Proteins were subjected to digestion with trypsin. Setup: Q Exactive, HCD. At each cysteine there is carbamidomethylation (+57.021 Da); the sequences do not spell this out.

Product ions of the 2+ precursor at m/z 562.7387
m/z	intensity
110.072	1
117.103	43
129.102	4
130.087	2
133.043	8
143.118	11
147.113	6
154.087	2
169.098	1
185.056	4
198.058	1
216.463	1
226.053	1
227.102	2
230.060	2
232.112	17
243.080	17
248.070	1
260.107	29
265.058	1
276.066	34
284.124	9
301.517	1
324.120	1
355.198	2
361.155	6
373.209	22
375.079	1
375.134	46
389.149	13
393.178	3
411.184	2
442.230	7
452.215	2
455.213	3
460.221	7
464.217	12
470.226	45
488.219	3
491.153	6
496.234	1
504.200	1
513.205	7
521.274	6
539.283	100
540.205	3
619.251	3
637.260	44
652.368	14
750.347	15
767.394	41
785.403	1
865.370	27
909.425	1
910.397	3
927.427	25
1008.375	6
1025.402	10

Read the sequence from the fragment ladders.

Taking the precursor at m/z 562.7387 with its charge of 2+, we get a neutral mass of 1123.463 Da.

With water plus a proton (19.018) as the starting point, the y ladder from the C-terminus reads:
y1 147.113: +128.095 = K
y3 373.209: +226.096 = a gap, perhaps E + P
y4 540.205: +166.996 = S(+79.97)
y5 637.260: +97.055 = P
y6 750.347: +113.087 = L/I
y7 865.370: +115.023 = D
y8 1025.402: +160.032 = C(+57.02)
Whole peptide (MH+) minus the last y ion: 99.07 = V

The b series is read from the N-terminus and starts from a proton (1.007):
b2 260.107: +259.100 = a gap, perhaps C(+57.02) + V, or M + Q
b3 375.134: +115.027 = D
b4 488.219: +113.085 = L/I

That gives VCDLPS(+79.97)(226.096 Da)K; these steps do not settle the rest. L = Leu or Ile.

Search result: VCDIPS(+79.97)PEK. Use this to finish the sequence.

Gap 226.096 -> PE (226.095)
The whole peptide comes to 1123.462 Da, against 1123.463 measured.

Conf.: confident, 99%
Ion assignments:
| m/z | ion |
|---|---|
| 147.113 | y1 |
| 373.209 | y3 |
| 540.205 | y4 |
| 637.260 | y5 |
| 750.347 | y6 |
| 865.370 | y7 |
| 1025.402 | y8 |
| 513.205 | y8 2+ |
| 260.107 | b2 |
| 375.134 | b3 |
| 488.219 | b4 |
| 129.102 | y1-H2O |
| 130.087 | y1-NH3 |
| 355.198 | y3-H2O |
| 442.230 | y4-H3PO4 |
| 539.283 | y5-H3PO4 |
| 619.251 | y5-H2O |
| 652.368 | y6-H3PO4 |
| 767.394 | y7-H3PO4 |
| 927.427 | y8-H3PO4 |
| 1008.375 | y8-NH3 |
| 464.217 | y8-H3PO4 2+ |
| 504.200 | y8-H2O 2+ |
| 232.112 | a2 |
| 460.221 | a4 |
| 227.102 | internal PE |
| 248.070 | internal CD-CO |
| 265.058 | internal PS(+79.97) |
| 276.066 | internal CD |
| 389.149 | internal CDI |
| 491.153 | internal PS(+79.97)PE |
| 133.043 | imm C(cam) |